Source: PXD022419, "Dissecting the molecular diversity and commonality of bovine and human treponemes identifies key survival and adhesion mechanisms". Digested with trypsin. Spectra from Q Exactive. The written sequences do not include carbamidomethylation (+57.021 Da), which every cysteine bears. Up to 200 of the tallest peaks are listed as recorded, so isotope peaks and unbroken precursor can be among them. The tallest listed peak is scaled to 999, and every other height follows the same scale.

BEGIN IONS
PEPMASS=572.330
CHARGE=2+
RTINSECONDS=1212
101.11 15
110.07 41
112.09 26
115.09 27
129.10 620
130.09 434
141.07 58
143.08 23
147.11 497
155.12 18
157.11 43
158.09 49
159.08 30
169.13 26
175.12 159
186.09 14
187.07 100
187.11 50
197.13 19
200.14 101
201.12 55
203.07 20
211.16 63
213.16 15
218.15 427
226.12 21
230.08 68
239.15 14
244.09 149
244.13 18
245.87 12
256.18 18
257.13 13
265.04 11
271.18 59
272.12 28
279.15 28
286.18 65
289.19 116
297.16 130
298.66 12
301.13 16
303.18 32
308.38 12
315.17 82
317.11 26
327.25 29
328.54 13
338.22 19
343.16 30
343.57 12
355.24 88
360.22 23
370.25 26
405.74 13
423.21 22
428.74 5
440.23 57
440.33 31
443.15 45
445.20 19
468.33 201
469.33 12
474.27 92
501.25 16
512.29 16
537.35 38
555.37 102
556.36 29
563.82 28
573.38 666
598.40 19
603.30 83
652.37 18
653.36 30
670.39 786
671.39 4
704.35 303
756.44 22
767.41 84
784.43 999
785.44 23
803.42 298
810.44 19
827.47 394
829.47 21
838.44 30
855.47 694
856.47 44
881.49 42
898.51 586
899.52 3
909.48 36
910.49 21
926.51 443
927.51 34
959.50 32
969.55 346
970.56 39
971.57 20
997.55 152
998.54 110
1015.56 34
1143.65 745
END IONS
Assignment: RVVLSDNAAAK (0.99)
Mods: none
Chemical formula: C48H86N16O16
Calculated mass: 1142.6408 Da
Explained intensity: 73%
Bond coverage: 9 of 10
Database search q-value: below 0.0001
Measured neutral mass: 1142.645 Da
Residues whose order the peaks leave open: R1-V2
Assigned peaks:
  101.11 imm K
  112.09 imm R-NH3
  115.09 int AA-CO
  129.10 y1-H2O
  130.09 y1-NH3
  143.08 int AA
  147.11 y1
  158.09 int NA-CO
  186.09 int NA
  200.14 y2-H2O
  201.12 y2-NH3
  203.07 int SD
  213.16 int VL
  218.15 y2
  230.08 int DN
  239.15 b2-NH3
  256.18 b2
  257.13 int NAA
  271.18 y3-H2O
  289.19 y3
  317.11 int SDN
  327.25 a3
  338.22 b3-NH3
  355.24 b3
  360.22 y4
  440.33 a4
  468.33 b4
  474.27 y5
  537.35 b5-H2O
  555.37 b5
  563.82 prec-NH3++
  652.37 b6-H2O
  653.36 b6-NH3
  670.39 b6
  671.39 b6 iso1
  756.44 a7
  767.41 b7-NH3
  784.43 b7
  785.44 b7 iso1
  827.47 a8
  838.44 b8-NH3
  855.47 b8
  856.47 b8 iso1
  898.51 a9
  899.52 a9 iso1
  909.48 b9-NH3
  926.51 b9
  927.51 b9 iso1
  969.55 y10-H2O
  970.56 y10-H2O iso1
  997.55 b10
  1143.65 prec
Likely interfering peptide: ADGVVTYHQR, 2+, precursor 573.29. Ions: y1 175.12, b2 187.07, b3 244.09, y2 303.18, b4 343.16, y4 603.30, y5 704.35, y6 803.42